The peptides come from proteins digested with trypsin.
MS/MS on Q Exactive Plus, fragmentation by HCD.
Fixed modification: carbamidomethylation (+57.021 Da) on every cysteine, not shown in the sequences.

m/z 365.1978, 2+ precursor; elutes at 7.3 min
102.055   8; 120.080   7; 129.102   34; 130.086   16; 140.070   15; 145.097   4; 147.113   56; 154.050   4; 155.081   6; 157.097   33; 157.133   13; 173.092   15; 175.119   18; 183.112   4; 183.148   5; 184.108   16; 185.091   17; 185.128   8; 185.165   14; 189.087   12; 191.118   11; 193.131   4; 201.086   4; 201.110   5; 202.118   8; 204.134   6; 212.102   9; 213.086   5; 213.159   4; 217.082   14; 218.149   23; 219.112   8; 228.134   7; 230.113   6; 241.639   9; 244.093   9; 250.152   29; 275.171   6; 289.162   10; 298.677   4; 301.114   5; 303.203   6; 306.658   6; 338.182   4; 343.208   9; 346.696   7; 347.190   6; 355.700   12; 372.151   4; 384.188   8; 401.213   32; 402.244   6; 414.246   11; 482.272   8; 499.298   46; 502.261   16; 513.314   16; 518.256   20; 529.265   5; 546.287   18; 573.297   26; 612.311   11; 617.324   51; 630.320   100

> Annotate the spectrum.
y1 +R at 175.12; y3 +PE at 401.21; y4 +T at 502.26; y5 +A at 573.30; y6 +G at 630.32; b2 +VG at 157.10; b3 +A at 228.13; y3-NH3 at 384.19; y6-H2O at 612.31; y6-H2O^2 at 306.66; a2 at 129.10; internal GAT-H2O at 212.10; internal GAT at 230.11; immonium E at 102.06

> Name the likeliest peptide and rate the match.
VGATPER
Chance of being right: 99%

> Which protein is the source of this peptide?
Phosphoribulokinase/uridine kinase domain-containing protein (Mp_5g22480, A0AAF6BL48), residues 101 to 107 (shared; other genes: 1).

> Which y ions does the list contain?
y1, y3, y4, y5 and y6.

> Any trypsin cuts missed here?
There are none.